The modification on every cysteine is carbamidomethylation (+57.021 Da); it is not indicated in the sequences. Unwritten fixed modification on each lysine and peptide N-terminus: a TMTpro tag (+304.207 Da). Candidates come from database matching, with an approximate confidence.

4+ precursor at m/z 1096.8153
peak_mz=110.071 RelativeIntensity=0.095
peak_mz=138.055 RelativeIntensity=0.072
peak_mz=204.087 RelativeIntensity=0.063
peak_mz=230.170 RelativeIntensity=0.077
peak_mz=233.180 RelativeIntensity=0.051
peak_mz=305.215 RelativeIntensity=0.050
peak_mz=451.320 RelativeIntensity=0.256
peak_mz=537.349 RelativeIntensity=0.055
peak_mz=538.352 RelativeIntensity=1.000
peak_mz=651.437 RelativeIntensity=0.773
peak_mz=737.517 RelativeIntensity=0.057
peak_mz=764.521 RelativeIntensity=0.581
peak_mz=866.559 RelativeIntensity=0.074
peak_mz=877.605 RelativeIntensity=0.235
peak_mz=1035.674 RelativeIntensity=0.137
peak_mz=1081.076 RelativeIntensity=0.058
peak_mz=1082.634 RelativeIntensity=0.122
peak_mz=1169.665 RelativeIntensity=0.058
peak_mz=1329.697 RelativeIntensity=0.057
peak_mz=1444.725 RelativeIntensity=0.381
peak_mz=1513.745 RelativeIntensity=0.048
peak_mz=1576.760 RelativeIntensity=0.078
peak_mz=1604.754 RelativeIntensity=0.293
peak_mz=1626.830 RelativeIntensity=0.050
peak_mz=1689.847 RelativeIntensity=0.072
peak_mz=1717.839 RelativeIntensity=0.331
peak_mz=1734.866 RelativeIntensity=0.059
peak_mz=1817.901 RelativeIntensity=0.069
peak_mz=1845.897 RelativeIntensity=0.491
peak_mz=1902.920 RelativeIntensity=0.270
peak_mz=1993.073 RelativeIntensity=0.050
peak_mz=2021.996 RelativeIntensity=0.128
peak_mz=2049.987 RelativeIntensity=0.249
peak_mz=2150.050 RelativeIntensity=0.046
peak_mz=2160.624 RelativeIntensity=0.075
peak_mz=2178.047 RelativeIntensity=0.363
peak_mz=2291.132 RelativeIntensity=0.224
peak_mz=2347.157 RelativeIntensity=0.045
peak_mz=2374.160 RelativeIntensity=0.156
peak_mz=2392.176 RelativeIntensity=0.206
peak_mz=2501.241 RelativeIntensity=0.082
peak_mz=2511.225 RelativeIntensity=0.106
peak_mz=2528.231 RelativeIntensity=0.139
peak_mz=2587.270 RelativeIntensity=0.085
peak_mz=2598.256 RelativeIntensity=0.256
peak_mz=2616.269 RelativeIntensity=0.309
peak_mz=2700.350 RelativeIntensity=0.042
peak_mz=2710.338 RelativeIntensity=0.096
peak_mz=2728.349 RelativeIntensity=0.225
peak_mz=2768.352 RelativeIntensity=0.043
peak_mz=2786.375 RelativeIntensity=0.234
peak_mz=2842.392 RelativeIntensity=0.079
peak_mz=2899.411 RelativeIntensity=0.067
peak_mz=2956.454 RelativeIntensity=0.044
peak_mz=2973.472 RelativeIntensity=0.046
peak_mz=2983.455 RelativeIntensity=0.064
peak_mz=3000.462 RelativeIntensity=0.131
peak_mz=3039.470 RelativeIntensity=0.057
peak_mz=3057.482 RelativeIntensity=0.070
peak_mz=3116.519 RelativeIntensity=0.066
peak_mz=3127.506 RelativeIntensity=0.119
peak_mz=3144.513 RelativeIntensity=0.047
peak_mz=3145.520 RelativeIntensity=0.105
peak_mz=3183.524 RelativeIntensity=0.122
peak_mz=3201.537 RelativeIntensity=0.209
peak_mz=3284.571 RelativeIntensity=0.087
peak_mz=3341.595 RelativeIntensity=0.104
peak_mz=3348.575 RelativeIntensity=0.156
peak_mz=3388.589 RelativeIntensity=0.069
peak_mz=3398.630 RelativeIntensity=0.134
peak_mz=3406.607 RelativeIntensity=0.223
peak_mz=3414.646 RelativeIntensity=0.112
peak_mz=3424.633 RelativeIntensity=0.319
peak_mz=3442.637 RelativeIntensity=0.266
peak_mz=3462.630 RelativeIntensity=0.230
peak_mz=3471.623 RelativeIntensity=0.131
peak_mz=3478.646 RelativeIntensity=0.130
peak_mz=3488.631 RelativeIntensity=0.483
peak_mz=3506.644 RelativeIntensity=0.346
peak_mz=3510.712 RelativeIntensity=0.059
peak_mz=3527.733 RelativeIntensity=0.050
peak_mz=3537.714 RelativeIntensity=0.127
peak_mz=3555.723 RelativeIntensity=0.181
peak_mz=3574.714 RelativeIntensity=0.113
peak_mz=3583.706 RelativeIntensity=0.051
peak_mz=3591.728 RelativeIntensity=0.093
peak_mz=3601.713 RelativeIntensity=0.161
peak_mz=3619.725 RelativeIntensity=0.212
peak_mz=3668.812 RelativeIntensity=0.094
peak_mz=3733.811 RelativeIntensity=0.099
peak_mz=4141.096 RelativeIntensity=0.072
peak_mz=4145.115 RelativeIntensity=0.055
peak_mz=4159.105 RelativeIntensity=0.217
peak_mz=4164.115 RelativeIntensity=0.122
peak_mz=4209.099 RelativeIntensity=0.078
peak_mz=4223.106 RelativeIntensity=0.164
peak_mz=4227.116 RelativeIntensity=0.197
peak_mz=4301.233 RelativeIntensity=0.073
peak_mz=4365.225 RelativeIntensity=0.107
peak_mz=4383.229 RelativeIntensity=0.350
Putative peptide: KESESCDCLQGFQLTHSLGGGTGSGM[+15.9949]GTLLISK (0.99)
Precursor mass error: -0.2 ppm; Intensity explained: 54%; Backbone bonds with an ion: 24 of 32
Peak identities: y1 451.320, y2 538.352, y3 651.437, y4 764.521, y5 877.605, y7 1035.674, y18 1993.073, b1 737.517, b2 866.559, b4 1082.634, b5 1169.665, b6 1329.697, b7 1444.725, b8 1604.754, b9 1717.839, b10 1845.897, b11 1902.920, b12 2049.987, b13 2178.047, b14 2291.132, b15 2392.176, b17 2616.269, b19 2786.375, b24 3145.520, b27 3406.607, b30 3733.811, y30-NH3 3414.646, b15-H2O 2374.160, b16-H2O 2511.225, b17-H2O 2598.256, b19-H2O 2768.352, b22-H2O 2983.455, b24-H2O 3127.506, b27-H2O 3388.589, a8 1576.760, a9 1689.847, a10 1817.901, a12 2021.996, a13 2150.050, imm(H) 110.071, intact tag 305.215

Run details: The sample analysed here came from Rattus norvegicus. The digesting enzyme was trypsin. Analysis was carried out on Q Exactive HF.